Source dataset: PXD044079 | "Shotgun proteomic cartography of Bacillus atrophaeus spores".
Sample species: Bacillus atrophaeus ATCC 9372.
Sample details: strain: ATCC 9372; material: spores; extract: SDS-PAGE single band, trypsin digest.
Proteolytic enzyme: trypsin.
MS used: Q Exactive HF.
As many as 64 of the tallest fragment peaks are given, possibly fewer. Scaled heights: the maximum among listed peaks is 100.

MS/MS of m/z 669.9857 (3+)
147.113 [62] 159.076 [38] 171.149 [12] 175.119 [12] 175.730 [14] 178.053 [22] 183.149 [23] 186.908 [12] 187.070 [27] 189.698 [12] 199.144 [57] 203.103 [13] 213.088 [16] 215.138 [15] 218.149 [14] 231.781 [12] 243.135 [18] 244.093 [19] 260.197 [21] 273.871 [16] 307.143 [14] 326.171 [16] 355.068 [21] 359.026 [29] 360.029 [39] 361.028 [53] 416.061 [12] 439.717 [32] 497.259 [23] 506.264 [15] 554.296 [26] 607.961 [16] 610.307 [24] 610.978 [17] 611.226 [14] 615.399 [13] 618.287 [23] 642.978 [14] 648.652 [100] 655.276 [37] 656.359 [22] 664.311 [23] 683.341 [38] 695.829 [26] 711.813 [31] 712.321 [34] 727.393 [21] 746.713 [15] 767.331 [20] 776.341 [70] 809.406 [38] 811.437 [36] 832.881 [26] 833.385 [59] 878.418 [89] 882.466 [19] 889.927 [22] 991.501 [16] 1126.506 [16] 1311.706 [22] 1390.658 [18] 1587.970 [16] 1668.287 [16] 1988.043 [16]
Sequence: DAGM[Oxidation]KVTYDEAKEYMLK
Confidence: very high
Modifications: oxidation on M4 | Monoisotopic mass: 2006.9329 Da | Precursor mass error: +1.2 ppm | Explained intensity: 34% | Bond coverage: 11 of 16 | Protein: Oligopeptidase F (BATR1942_03410, A0ABM5LV82) | Species: Bacillus atrophaeus
Peak identities: 147.113 [y1+], 159.076 [a2+], 187.070 [b2+], 244.093 [b3+], 260.197 [y2+], 497.259 [y8-H2O++], 506.264 [y8++], 554.296 [y4+], 607.961 [y15+++], 618.287 [b6+], 648.652 [prec-CH4SO+++], 664.311 [prec-NH3+++], 683.341 [y5+], 695.829 [y11++], 809.406 [y13++], 811.437 [y6+], 882.466 [y7+], 1390.658 [y11+]